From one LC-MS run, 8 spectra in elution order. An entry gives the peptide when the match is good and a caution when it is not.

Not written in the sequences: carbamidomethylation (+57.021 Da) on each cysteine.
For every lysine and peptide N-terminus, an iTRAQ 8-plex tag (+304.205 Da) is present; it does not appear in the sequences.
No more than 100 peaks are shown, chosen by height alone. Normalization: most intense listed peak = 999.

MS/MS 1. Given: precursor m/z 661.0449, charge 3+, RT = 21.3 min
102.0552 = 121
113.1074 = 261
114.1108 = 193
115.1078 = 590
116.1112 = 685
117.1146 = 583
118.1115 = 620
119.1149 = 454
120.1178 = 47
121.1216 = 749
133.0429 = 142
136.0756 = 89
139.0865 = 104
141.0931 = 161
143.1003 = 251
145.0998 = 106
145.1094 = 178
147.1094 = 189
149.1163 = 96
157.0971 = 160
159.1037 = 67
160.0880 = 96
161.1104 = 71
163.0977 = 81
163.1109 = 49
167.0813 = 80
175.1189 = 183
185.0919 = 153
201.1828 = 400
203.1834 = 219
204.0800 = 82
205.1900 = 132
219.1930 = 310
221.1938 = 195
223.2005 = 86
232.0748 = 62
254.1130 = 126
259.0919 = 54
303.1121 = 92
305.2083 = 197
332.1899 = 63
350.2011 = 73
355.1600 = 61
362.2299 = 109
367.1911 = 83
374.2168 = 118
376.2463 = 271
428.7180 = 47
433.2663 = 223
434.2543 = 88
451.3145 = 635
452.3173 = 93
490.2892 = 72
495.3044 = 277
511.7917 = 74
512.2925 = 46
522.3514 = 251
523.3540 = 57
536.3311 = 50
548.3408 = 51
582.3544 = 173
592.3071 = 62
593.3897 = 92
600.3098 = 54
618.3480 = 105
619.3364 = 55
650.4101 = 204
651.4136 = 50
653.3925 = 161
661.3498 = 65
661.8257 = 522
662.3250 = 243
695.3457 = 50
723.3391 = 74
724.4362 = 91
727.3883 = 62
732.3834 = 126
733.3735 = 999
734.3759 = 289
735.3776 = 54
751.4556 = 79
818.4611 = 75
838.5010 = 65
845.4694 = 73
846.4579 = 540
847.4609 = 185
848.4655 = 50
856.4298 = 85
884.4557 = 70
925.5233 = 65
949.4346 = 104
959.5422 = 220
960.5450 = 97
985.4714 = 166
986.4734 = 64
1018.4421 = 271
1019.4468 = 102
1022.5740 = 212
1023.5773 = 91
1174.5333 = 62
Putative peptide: GAGQN[Deamidated]IIPSSTGAAK (confidence 80%); or GAGQ[Deamidated]NIIPSSTGAAK (confidence 15%)
Protein: Glyceraldehyde-3-phosphate dehydrogenase (MAE_34890, B0JMM6)
Precursor neutral mass: 1980.113 Da
Peak identities, taking the likeliest candidate: 113.1074 = tag reporter | 114.1108 = tag reporter | 115.1078 = tag reporter | 116.1112 = tag reporter | 117.1146 = tag reporter | 118.1115 = tag reporter | 119.1149 = tag reporter | 120.1178 = tag reporter | 121.1216 = tag reporter | 305.2083 = intact tag | 362.2299 = b1 | 433.2663 = b2 | 451.3145 = y1 | 452.3173 = y1 iso1 | 490.2892 = b3 | 511.7917 = y8^2 | 512.2925 = y8^2 iso1 | 522.3514 = y2 | 523.3540 = y2 iso1 | 593.3897 = y3 | 618.3480 = b4 | 650.4101 = y4 | 651.4136 = y4 iso1 | 733.3735 = b5 | 734.3759 = b5 iso1 | 735.3776 = b5 iso2 | 751.4556 = y5 | 818.4611 = a6 | 846.4579 = b6 | 847.4609 = b6 iso1 | 848.4655 = b6 iso2 | 925.5233 = y7 | 959.5422 = b7 | 960.5450 = b7 iso1 | 1022.5740 = y8 | 1023.5773 = y8 iso1

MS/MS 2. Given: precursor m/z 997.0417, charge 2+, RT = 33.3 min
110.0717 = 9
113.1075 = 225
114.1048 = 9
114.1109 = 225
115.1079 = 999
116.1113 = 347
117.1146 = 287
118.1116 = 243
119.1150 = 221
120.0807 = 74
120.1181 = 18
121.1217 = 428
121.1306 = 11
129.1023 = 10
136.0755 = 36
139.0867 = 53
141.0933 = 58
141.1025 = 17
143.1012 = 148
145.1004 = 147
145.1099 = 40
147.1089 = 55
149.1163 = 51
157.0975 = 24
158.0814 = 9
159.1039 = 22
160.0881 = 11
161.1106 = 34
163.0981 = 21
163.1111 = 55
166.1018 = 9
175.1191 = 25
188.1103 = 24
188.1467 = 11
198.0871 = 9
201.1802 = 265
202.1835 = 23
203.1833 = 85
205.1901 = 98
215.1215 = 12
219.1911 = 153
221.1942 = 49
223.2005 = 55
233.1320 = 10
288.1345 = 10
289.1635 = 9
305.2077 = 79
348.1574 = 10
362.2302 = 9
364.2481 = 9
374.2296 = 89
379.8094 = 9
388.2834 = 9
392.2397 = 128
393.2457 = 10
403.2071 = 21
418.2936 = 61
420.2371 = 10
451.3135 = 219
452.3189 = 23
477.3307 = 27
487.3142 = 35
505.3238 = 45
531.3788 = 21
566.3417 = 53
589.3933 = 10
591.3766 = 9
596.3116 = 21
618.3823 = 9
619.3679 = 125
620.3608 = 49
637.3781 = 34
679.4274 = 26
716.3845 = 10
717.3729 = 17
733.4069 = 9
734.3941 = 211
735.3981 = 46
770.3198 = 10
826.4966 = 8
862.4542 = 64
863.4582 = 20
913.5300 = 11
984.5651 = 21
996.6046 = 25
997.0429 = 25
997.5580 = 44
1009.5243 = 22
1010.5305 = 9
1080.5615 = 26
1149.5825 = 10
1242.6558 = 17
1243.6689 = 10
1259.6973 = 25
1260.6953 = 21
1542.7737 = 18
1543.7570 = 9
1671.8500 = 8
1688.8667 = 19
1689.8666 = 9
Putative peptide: SLNN[Deamidated]QFASFIDK (confidence 95%)
Formula: C76[13C]14H141N21[15N]2O27
Precursor mass error: -4.5 ppm
Protein: Keratin, type II cytoskeletal 1 (KRT1, P04264)
Precursor neutral mass: 1992.069 Da
Peak identities: 113.1075 = tag reporter | 114.1048 = tag reporter | 114.1109 = tag reporter | 115.1079 = tag reporter | 116.1113 = tag reporter | 117.1146 = tag reporter | 118.1116 = tag reporter | 119.1150 = tag reporter | 120.1181 = tag reporter | 121.1217 = tag reporter | 364.2481 = a1 | 392.2397 = b1 | 393.2457 = b1 iso1 | 451.3135 = y1 | 452.3189 = y1 iso1 | 477.3307 = a2 | 487.3142 = b2-H2O | 505.3238 = b2 | 566.3417 = y2 | 591.3766 = a3 | 619.3679 = b3 | 679.4274 = y3 | 716.3845 = b4-H2O | 717.3729 = b4-NH3 | 734.3941 = b4 | 735.3981 = b4 iso1 | 826.4966 = y4 | 862.4542 = b5 | 863.4582 = b5 iso1 | 913.5300 = y5 | 984.5651 = y6 | 997.0429 = precursor^2 | 1009.5243 = b6 | 1010.5305 = b6 iso1 | 1080.5615 = b7 | 1149.5825 = b8-H2O | 1242.6558 = y8-NH3 | 1243.6689 = y8-NH3 iso1 | 1259.6973 = y8 | 1260.6953 = y8 iso1 | 1542.7737 = b11

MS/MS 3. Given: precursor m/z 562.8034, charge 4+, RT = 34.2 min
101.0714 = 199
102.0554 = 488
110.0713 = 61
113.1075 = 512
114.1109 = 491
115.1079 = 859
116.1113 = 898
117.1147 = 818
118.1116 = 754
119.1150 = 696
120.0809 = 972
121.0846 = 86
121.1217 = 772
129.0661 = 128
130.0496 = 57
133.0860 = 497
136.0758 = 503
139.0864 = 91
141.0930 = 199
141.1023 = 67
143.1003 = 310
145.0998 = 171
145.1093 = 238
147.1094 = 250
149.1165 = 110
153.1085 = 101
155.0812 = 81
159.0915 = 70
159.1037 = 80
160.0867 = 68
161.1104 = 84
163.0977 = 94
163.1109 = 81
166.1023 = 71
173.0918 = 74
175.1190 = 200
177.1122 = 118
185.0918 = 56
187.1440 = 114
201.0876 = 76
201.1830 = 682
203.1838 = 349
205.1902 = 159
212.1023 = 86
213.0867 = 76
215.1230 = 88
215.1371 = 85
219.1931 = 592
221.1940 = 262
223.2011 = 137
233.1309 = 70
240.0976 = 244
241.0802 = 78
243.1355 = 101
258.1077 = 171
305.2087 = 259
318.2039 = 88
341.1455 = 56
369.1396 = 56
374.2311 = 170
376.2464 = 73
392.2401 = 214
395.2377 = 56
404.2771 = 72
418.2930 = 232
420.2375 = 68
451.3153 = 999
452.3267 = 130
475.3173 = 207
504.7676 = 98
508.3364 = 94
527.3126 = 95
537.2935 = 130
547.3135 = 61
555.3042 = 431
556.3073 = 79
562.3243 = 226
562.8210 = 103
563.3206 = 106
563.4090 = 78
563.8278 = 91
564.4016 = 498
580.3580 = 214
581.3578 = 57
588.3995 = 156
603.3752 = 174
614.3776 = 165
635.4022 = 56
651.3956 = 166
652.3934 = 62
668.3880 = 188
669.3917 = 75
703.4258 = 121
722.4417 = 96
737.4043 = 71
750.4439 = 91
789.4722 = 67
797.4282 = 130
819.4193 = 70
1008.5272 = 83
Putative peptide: SYLEQTLEQEAAEK selected as M+1 (confidence 98%)
Formula: C84[13C]14H159N23[15N]2O34
Protein: Dynamin N-terminal domain-containing protein (MAE_23950, B0JH65)
Precursor neutral mass: 2247.184 Da (M+1 peak)
Peak identities: 101.0714 = immonium Q | 102.0554 = immonium E | 113.1075 = tag reporter | 114.1109 = tag reporter | 115.1079 = tag reporter | 116.1113 = tag reporter | 117.1147 = tag reporter | 118.1116 = tag reporter | 119.1150 = tag reporter | 121.1217 = tag reporter | 136.0758 = immonium Y | 305.2087 = intact tag | 392.2401 = b1 | 451.3153 = y1 | 527.3126 = a2 | 537.2935 = b2-H2O | 555.3042 = b2 | 556.3073 = b2 iso1 | 580.3580 = y2 | 581.3578 = y2 iso1 | 651.3956 = y3 | 652.3934 = y3 iso1 | 668.3880 = b3 | 669.3917 = b3 iso1 | 797.4282 = b4 | 1008.5272 = b6-H2O

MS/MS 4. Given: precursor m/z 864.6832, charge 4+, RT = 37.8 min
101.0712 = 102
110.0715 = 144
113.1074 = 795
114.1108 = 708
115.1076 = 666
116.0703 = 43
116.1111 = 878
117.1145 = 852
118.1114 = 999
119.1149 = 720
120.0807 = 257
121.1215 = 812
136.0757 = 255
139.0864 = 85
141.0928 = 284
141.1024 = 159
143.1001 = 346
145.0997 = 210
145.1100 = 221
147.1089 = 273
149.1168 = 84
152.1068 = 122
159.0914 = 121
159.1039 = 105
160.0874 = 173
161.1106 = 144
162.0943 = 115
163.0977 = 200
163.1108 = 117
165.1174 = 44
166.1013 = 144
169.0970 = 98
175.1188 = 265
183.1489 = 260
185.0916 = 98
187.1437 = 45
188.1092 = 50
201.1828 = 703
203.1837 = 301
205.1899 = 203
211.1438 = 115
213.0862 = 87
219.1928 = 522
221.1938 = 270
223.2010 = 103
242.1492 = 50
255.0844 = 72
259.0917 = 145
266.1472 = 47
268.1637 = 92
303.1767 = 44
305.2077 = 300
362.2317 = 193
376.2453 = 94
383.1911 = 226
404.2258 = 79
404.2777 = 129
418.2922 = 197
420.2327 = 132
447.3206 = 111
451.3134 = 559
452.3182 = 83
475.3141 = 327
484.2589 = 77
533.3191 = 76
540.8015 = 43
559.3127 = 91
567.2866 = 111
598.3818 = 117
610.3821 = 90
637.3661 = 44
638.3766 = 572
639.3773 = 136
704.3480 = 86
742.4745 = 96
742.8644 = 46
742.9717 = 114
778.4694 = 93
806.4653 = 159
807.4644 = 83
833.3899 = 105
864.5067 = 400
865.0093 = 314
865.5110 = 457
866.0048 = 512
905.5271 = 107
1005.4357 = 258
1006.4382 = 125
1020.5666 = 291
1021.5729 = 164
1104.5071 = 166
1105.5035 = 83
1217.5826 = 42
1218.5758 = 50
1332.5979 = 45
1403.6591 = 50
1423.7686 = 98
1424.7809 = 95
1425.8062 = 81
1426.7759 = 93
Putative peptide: GIYPAVDPLGSTSTM[Oxidation]LQADIVGDEHYGTAR selected as M+1 (confidence 98%)
Formula: C143[13C]7H236N39[15N]O51S
Protein: ATP synthase subunit beta (atpD, B0JFM7)
Precursor neutral mass: 3454.704 Da (M+1 peak)
Peak identities: 101.0712 = immonium Q | 110.0715 = immonium H | 113.1074 = tag reporter | 114.1108 = tag reporter | 115.1076 = tag reporter | 116.1111 = tag reporter | 117.1145 = tag reporter | 118.1114 = tag reporter | 119.1149 = tag reporter | 121.1215 = tag reporter | 136.0757 = immonium Y | 175.1188 = y1 | 268.1637 = PAV internal | 362.2317 = b1 | 383.1911 = PAVD internal | 404.2258 = y4 | 447.3206 = a2 | 475.3141 = b2 | 567.2866 = y5 | 610.3821 = a3 | 638.3766 = b3 | 639.3773 = b3 iso1 | 704.3480 = y6 | 778.4694 = a5 | 806.4653 = b5 | 807.4644 = b5 iso1 | 833.3899 = y7 | 905.5271 = b6 | 1005.4357 = y9 | 1006.4382 = y9 iso1 | 1020.5666 = b7 | 1021.5729 = b7 iso1 | 1104.5071 = y10 | 1105.5035 = y10 iso1 | 1217.5826 = y11 | 1218.5758 = y11 iso1 | 1332.5979 = y12 | 1403.6591 = y13

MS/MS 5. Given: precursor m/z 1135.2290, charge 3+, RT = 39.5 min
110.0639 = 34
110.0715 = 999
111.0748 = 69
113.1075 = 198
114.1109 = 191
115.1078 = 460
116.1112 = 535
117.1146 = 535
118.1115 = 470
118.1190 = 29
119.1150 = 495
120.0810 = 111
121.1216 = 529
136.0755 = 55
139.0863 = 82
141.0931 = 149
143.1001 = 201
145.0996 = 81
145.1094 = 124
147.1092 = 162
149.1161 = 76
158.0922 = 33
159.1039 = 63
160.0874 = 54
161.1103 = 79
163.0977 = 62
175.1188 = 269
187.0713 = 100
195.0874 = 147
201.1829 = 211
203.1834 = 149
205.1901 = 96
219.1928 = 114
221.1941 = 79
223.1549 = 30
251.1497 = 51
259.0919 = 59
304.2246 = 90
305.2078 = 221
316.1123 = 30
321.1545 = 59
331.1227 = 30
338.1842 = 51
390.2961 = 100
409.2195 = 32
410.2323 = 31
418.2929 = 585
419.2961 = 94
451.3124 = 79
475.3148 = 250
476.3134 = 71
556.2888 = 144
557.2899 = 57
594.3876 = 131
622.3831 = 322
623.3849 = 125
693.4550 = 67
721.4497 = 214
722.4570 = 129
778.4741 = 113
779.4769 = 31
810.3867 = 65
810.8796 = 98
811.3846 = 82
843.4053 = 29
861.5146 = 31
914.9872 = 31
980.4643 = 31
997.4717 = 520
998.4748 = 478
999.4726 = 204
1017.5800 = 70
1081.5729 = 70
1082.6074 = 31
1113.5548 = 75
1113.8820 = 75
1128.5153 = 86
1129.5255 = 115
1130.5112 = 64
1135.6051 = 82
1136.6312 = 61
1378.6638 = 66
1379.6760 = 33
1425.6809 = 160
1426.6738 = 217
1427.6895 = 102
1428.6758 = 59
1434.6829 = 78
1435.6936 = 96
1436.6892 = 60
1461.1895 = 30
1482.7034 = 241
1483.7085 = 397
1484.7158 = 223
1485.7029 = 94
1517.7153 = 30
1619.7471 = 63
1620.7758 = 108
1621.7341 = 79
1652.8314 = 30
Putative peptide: LGFVGM[Oxidation]GVSGGEEGALHGPSLMPGGTEFAYR selected as M+3 (confidence 99%)
Formula: C143[13C]7H230N39[15N]O46S2
Protein: 6-phosphogluconate dehydrogenase, decarboxylating (MAE_15220, B0JV10)
Precursor neutral mass: 3402.665 Da (M+3 peak)
Peak identities: 110.0715 = immonium H | 111.0748 = immonium H iso1 | 113.1075 = tag reporter | 114.1109 = tag reporter | 115.1078 = tag reporter | 116.1112 = tag reporter | 117.1146 = tag reporter | 118.1115 = tag reporter | 118.1190 = tag reporter | 119.1150 = tag reporter | 121.1216 = tag reporter | 136.0755 = immonium Y | 158.0922 = y1-NH3 | 175.1188 = y1 | 187.0713 = GE internal | 195.0874 = HG internal | 223.1549 = LH-CO internal | 251.1497 = LH internal | 259.0919 = EE internal | 316.1123 = GEE internal | 321.1545 = y2-NH3 | 331.1227 = SGGE internal | 338.1842 = y2 | 390.2961 = a1 | 409.2195 = y3 | 418.2929 = b1 | 419.2961 = b1 iso1 | 475.3148 = b2 | 476.3134 = b2 iso1 | 556.2888 = y4 | 557.2899 = y4 iso1 | 594.3876 = a3 | 622.3831 = b3 | 623.3849 = b3 iso1 | 693.4550 = a4 | 721.4497 = b4 | 722.4570 = b4 iso1 | 778.4741 = b5 | 779.4769 = b5 iso1 | 810.3867 = y15^2 | 843.4053 = y7 | 861.5146 = b6-CH4SO | 997.4717 = y9 | 998.4748 = y9 iso1 | 999.4726 = y9 iso2 | 1128.5153 = y10 | 1129.5255 = y10 iso1 | 1425.6809 = y13 | 1426.6738 = y13 iso1 | 1427.6895 = y13 iso2 | 1482.7034 = y14 | 1483.7085 = y14 iso1 | 1484.7158 = y14 iso2 | 1619.7471 = y15

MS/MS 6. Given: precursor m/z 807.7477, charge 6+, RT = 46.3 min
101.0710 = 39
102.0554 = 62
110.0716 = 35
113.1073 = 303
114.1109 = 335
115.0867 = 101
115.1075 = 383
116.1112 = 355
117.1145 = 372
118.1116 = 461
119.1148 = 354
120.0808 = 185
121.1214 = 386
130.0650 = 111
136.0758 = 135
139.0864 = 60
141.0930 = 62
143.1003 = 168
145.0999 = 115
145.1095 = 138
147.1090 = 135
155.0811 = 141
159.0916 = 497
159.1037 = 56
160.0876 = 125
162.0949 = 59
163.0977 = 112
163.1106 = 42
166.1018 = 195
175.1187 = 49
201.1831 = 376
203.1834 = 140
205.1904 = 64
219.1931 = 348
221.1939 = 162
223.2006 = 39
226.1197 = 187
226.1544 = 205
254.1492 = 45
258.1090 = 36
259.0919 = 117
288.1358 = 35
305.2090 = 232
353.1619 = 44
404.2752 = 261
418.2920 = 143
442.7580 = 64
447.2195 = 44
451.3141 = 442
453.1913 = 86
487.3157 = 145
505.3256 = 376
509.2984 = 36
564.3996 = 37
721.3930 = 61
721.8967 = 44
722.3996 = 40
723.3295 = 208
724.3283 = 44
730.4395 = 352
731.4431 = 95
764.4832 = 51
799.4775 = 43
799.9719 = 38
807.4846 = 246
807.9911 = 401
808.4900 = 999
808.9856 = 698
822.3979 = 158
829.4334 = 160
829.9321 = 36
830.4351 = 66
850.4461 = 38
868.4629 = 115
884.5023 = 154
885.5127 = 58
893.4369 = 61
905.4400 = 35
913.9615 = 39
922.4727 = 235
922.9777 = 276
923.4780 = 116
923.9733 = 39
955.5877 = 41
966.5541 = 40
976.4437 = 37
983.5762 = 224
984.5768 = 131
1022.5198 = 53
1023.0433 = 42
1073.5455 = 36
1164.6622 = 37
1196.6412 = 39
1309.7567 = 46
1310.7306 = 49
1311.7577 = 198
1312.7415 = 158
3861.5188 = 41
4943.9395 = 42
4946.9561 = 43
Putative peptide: VTPQPGVPPEEAGAAVAAESSTGTWTTVWTDNLTDLDRYK selected as M+2 (confidence 90%)
Formula: C200[13C]14H332N54[15N]2O71
Protein: Ribulose bisphosphate carboxylase large chain (cbbL, B0JVL8)
Precursor neutral mass: 4840.443 Da (M+2 peak)
Peak identities: 101.0710 = immonium Q | 102.0554 = immonium E | 113.1073 = tag reporter | 114.1109 = tag reporter | 115.1075 = tag reporter | 116.1112 = tag reporter | 117.1145 = tag reporter | 118.1116 = tag reporter | 119.1148 = tag reporter | 121.1214 = tag reporter | 136.0758 = immonium Y | 159.0916 = immonium W | 254.1492 = PGV internal | 305.2090 = intact tag | 404.2752 = b1 | 451.3141 = y1 | 453.1913 = PPEE internal | 487.3157 = b2-H2O | 505.3256 = b2 | 721.3930 = y9^2 | 721.8967 = y9^2 iso1 | 722.3996 = y9^2 iso2 | 730.4395 = b4 | 731.4431 = b4 iso1 | 829.4334 = y11^2 | 829.9321 = y11^2 iso1 | 830.4351 = y11^2 iso2 | 868.4629 = y4-NH3 | 884.5023 = b6 | 885.5127 = b6 iso1 | 913.9615 = y12-NH3^2 | 922.4727 = y12^2 | 922.9777 = y12^2 iso1 | 923.4780 = y12^2 iso2 | 923.9733 = y12^2 iso3 | 966.5541 = b7-NH3 | 983.5762 = b7 | 984.5768 = b7 iso1 | 1022.5198 = y14^2 | 1196.6412 = y7-H2O | 1310.7306 = y8-NH3

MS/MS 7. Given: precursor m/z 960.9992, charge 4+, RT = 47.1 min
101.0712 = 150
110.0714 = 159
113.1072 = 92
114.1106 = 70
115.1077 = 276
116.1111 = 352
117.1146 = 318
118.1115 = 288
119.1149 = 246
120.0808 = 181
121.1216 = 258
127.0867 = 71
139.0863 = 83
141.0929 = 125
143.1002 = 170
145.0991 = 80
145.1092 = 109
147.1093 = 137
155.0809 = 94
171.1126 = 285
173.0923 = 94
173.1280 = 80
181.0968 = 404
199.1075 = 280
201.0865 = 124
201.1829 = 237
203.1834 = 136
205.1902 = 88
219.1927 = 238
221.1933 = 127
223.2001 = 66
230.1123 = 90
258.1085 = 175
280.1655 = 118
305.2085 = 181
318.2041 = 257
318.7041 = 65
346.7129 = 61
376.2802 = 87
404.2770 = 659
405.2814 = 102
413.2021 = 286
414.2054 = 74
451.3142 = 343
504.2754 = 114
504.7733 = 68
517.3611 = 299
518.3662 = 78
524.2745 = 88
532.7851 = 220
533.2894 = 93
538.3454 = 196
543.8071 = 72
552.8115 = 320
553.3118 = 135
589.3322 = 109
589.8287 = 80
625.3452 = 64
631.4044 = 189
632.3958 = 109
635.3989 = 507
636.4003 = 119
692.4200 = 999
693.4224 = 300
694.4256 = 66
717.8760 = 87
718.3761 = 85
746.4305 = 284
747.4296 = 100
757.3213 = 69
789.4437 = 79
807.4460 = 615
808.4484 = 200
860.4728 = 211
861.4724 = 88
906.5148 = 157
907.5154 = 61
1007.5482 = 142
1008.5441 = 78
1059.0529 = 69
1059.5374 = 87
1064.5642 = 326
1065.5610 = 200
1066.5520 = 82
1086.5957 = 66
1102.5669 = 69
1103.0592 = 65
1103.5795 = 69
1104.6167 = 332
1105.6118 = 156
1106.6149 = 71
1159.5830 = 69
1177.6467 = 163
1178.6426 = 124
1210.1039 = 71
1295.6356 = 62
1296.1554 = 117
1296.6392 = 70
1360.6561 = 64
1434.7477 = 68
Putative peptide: VINDNFGLAEGLMTTVHSMTATQPTVDGPSK selected as M+1 (confidence 95%)
Formula: C152[13C]14H271N43[15N]2O54S2
Protein: Glyceraldehyde-3-phosphate dehydrogenase (MAE_34890, B0JMM6)
Precursor neutral mass: 3839.968 Da (M+1 peak)
Peak identities: 101.0712 = immonium Q | 110.0714 = immonium H | 113.1072 = tag reporter | 114.1106 = tag reporter | 115.1077 = tag reporter | 116.1111 = tag reporter | 117.1146 = tag reporter | 118.1115 = tag reporter | 119.1149 = tag reporter | 121.1216 = tag reporter | 127.0867 = GP-CO internal | 155.0809 = GP internal | 171.1126 = GL internal | 173.0923 = TA internal | 181.0968 = PT-H2O internal | 199.1075 = PT internal | 201.0865 = AE internal | 230.1123 = TQ internal | 258.1085 = AEG internal | 305.2085 = intact tag | 318.2041 = y3^2 | 318.7041 = y3^2 iso1 | 346.7129 = y4^2 | 376.2802 = a1 | 404.2770 = b1 | 405.2814 = b1 iso1 | 413.2021 = PTVD internal | 414.2054 = PTVD internal iso1 | 451.3142 = y1 | 504.2754 = y7^2 | 504.7733 = y7^2 iso1 | 517.3611 = b2 | 518.3662 = b2 iso1 | 538.3454 = y2 | 543.8071 = y8-H2O^2 | 552.8115 = y8^2 | 553.3118 = y8^2 iso1 | 631.4044 = b3 | 635.3989 = y3 | 636.4003 = y3 iso1 | 692.4200 = y4 | 693.4224 = y4 iso1 | 694.4256 = y4 iso2 | 746.4305 = b4 | 747.4296 = b4 iso1 | 789.4437 = y5-H2O | 807.4460 = y5 | 808.4484 = y5 iso1 | 860.4728 = b5 | 861.4724 = b5 iso1 | 906.5148 = y6 | 907.5154 = y6 iso1 | 1007.5482 = b6 | 1008.5441 = b6 iso1 | 1059.0529 = b17^2 | 1064.5642 = b7 | 1065.5610 = b7 iso1 | 1086.5957 = y8-H2O | 1102.5669 = b18^2 | 1103.0592 = b18^2 iso1 | 1104.6167 = y8 | 1105.6118 = y8 iso1 | 1106.6149 = y8 iso2 | 1159.5830 = b19-NH3^2 | 1177.6467 = b8 | 1178.6426 = b8 iso1 | 1210.1039 = b20-NH3^2 | 1295.6356 = b22-H2O^2 | 1296.1554 = b22-NH3^2 | 1296.6392 = y22^2 | 1434.7477 = b11

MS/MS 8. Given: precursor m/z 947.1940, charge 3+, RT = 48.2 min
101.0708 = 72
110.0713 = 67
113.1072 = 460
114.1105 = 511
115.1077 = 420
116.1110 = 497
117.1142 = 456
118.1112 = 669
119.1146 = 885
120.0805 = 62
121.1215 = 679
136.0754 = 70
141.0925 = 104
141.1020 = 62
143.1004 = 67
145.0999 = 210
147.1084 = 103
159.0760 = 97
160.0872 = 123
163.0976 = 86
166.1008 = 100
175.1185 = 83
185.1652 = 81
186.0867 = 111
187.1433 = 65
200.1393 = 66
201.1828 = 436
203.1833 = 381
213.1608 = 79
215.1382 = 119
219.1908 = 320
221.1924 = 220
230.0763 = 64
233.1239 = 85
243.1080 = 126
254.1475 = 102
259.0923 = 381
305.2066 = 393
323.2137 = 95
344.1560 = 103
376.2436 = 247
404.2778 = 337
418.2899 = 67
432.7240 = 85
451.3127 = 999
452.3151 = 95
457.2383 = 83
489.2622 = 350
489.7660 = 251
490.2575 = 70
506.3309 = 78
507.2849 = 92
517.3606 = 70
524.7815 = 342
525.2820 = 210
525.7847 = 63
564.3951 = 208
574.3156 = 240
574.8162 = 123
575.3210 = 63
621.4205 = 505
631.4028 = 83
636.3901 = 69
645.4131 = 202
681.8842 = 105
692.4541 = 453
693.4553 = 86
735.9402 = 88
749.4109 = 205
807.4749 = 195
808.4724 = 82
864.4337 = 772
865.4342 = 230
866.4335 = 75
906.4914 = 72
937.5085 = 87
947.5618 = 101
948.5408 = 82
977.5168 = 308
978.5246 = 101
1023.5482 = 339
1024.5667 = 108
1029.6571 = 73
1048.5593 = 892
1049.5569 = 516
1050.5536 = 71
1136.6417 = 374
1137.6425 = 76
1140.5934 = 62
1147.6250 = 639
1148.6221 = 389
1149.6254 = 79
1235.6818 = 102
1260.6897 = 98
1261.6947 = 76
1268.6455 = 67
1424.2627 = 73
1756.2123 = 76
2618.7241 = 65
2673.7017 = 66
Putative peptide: AMLEDIAVLTGGQVISEDAGLK selected as M+1 (confidence 98%)
Formula: C110[13C]14H212N30[15N]2O40S
Protein: Chaperonin GroEL (groEL1, B0JUI2)
Precursor neutral mass: 2838.560 Da (M+1 peak)
Peak identities: 101.0708 = immonium Q | 113.1072 = tag reporter | 114.1105 = tag reporter | 115.1077 = tag reporter | 116.1110 = tag reporter | 117.1142 = tag reporter | 118.1112 = tag reporter | 119.1146 = tag reporter | 121.1215 = tag reporter | 159.0760 = TG internal | 186.0867 = GQ internal | 187.1433 = LT-CO internal | 215.1382 = LT internal | 243.1080 = GGQ internal | 305.2066 = intact tag | 376.2436 = b1 | 451.3127 = y1 | 452.3151 = y1 iso1 | 507.2849 = b2 | 564.3951 = y2 | 621.4205 = y3 | 692.4541 = y4 | 693.4553 = y4 iso1 | 749.4109 = b4 | 807.4749 = y5 | 808.4724 = y5 iso1 | 864.4337 = b5 | 865.4342 = b5 iso1 | 866.4335 = b5 iso2 | 977.5168 = b6 | 978.5246 = b6 iso1 | 1023.5482 = y7 | 1048.5593 = b7 | 1049.5569 = b7 iso1 | 1050.5536 = b7 iso2 | 1136.6417 = y8 | 1137.6425 = y8 iso1 | 1147.6250 = b8 | 1148.6221 = b8 iso1 | 1149.6254 = b8 iso2 | 1235.6818 = y9 | 1260.6897 = b9 | 1261.6947 = b9 iso1

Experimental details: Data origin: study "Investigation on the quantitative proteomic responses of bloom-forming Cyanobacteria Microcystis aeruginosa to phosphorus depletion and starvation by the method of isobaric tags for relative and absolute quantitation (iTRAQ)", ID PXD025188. Organism of origin: Microcystis aeruginosa. The study asks how phosphorus limitation changes the proteome of the bloom-forming cyanobacterium Microcystis aeruginosa FACHB-905 and its microcystin production. Cultures were grown for 7 days at 5.4, 0.054 or 0 mg/L phosphorus, and biological replicates were combined in one 8-plex iTRAQ experiment. The runs are the 15 SCX fractions of that single labelled mixture. Recorded for this sample: strain: FACHB-905; material: cells; medium: BG-11 with varied phosphorus; time: 7 days; mixed conditions: phosphorus 5.4 mg/L (2 replicates), 0.054 mg/L (3 replicates), 0 mg/L (3 replicates); fraction: SCX fraction 6. Digested with trypsin. Acquisition details: instrument Q Exactive HF, fragmentation HCD.